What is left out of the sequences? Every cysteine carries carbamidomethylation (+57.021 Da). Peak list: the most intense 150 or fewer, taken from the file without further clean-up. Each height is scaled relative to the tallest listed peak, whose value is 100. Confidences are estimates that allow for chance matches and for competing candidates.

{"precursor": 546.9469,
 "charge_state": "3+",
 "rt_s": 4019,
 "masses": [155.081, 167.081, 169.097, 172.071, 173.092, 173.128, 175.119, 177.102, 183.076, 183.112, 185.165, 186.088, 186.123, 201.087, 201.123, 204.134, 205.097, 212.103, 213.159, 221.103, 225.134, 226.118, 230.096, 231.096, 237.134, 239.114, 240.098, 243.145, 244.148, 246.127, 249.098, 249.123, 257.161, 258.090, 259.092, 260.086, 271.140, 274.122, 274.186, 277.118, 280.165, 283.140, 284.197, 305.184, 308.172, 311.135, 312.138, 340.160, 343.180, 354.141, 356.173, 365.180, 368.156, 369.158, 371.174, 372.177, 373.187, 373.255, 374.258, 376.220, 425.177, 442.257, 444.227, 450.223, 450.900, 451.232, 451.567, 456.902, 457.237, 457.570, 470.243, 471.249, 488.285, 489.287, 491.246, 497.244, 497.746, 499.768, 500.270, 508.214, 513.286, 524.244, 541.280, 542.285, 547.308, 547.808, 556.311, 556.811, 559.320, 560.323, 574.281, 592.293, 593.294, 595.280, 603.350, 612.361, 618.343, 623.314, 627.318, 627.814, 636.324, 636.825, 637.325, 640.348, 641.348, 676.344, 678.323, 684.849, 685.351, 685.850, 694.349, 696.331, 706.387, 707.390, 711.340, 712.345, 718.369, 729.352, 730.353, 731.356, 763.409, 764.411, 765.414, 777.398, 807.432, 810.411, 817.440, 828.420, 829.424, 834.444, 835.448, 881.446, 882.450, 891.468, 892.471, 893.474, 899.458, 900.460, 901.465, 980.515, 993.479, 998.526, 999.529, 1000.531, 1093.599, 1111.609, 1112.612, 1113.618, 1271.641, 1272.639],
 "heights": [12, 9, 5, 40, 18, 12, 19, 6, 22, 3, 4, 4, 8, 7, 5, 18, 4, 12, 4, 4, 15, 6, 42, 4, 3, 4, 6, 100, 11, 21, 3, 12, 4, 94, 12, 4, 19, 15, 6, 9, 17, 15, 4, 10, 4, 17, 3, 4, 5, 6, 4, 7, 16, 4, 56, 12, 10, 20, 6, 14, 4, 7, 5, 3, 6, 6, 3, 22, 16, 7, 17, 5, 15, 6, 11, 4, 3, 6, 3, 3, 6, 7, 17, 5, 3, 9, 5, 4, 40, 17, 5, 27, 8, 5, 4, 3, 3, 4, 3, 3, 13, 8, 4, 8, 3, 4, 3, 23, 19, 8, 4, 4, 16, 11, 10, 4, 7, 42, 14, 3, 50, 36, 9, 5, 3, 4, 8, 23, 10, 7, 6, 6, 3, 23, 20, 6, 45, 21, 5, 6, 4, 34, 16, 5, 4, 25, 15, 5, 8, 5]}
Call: GGGVPCLVAVHTDATGK (0.99)
Modified residues: only the fixed ones | Monoisotopic mass: 1637.8195 Da | Share of listed intensity explained: 49% | Backbone bonds with an ion: 13 of 16 | Species: Ruegeria pomeroyi | Observed mass: 1637.819 Da
Peak labels:
  172.071 b3
  186.123 y2-H2O
  204.134 y2
  243.145 a4
  244.148 a4 M+1
  246.127 y5++
  271.140 b4
  284.197 int LVA
  305.184 y3
  308.172 int AVH
  354.141 int HTD
  356.173 y7-H2O++
  365.180 y7++
  371.174 int PCL
  372.177 int PCL M+1
  373.187 int CLV
  376.220 y4
  425.177 int HTDA
  444.227 int CLVA
  470.243 int VPCL
  471.249 int VPCL M+1
  491.246 y5
  499.768 y10++
  500.270 y10++ M+1
  541.280 int PCLVA
  542.285 int PCLVA M+1
  556.311 y11++
  556.811 y11++ M+1
  574.281 y6-H2O
  592.293 y6
  593.294 y6 M+1
  627.318 y12-H2O++
  627.814 y12-NH3++
  636.324 y12++
  636.825 y12++ M+1
  637.325 y12++ M+2
  640.348 int PCLVAV
  641.348 int PCLVAV M+1
  684.849 y13++
  685.351 y13++ M+1
  685.850 y13++ M+2
  711.340 y7-H2O
  712.345 y7-H2O M+1
  729.352 y7
  730.353 y7 M+1
  731.356 y7 M+2
  810.411 y8-H2O
  828.420 y8
  829.424 y8 M+1
  881.446 y9-H2O
  882.450 y9-H2O M+1
  899.458 y9
  900.460 y9 M+1
  901.465 y9 M+2
  980.515 y10-H2O
  998.526 y10
  999.529 y10 M+1
  1000.531 y10 M+2
  1093.599 y11-H2O
  1111.609 y11
  1112.612 y11 M+1
  1113.618 y11 M+2
  1271.641 y12
  1272.639 y12 M+1

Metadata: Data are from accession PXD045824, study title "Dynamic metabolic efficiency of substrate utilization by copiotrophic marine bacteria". Species listed for the study: Alteromonas macleodii and Ruegeria pomeroyi DSS-3. Experimental condition: strain: DSS-3; material: cells; medium: glucose + acetate. The enzyme used for digestion was trypsin. The instrument in this experiment was Orbitrap Fusion.